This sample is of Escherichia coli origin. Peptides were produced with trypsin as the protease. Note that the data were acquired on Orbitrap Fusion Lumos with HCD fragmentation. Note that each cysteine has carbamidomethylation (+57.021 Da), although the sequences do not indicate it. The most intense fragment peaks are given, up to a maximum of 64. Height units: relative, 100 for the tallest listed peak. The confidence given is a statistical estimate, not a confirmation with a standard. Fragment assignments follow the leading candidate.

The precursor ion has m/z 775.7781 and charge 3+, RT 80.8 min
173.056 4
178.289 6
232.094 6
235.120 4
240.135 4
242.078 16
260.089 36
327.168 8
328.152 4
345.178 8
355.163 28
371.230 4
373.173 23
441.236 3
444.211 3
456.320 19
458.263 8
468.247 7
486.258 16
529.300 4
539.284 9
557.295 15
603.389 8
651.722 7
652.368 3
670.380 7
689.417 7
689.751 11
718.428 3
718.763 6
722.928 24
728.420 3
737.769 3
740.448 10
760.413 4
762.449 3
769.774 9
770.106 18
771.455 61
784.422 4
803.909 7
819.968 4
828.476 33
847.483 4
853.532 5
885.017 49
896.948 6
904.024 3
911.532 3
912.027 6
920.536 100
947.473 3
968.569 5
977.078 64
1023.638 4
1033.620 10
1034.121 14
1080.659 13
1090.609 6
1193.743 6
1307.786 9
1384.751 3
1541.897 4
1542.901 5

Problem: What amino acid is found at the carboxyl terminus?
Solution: Lysine (K).

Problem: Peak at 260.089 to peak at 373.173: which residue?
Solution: The spacing of 113.084 matches leucine or isoleucine (L/I), whose residue mass is 113.084.

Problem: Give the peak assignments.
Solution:
- y4, 456.320
- y5 +F, 603.389
- y6 +H, 740.448
- y7 +L, 853.532
- y9 +GL, 1023.638
- y10 +G, 1080.659
- y11 +L, 1193.743
- y12 +N, 1307.786
- y13²⁺ +H, 722.928
- y14 +P, 1541.897
- y14²⁺, 771.455
- y15²⁺ +N, 828.476
- y16²⁺ +L, 885.017
- y17²⁺ +A, 920.536
- y18²⁺ +L, 977.078
- y19²⁺ +L, 1033.620
- y19³⁺, 689.417
- y20³⁺ +S, 718.428
- b2 +DG, 173.056
- b3 +S, 260.089
- b4 +L, 373.173
- b5 +L, 486.258
- b6 +A, 557.295
- b7 +L, 670.380
- b8 +N, 784.422
- y15-NH3²⁺, 819.968
- y17-NH3²⁺, 912.027
- y18-NH3²⁺, 968.569
- b3-H2O, 242.078
- b4-H2O, 355.163
- b5-H2O, 468.247
- b6-H2O, 539.284
- b7-H2O, 652.368
- a3, 232.094
- a4, 345.178
- a5, 458.263
- a6, 529.300
- p-H2O³⁺, 769.774
- p-NH3³⁺, 770.106
- internal-PH, 235.120
- internal-GSLL, 371.230
- y19³⁺ iso1, 689.751
- y20³⁺ iso1, 718.763
- y19²⁺ iso1, 1034.121
- y14 iso1, 1542.901

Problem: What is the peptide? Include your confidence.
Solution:
1) DGSLLALNPHNLGGLLHFPLVK 99%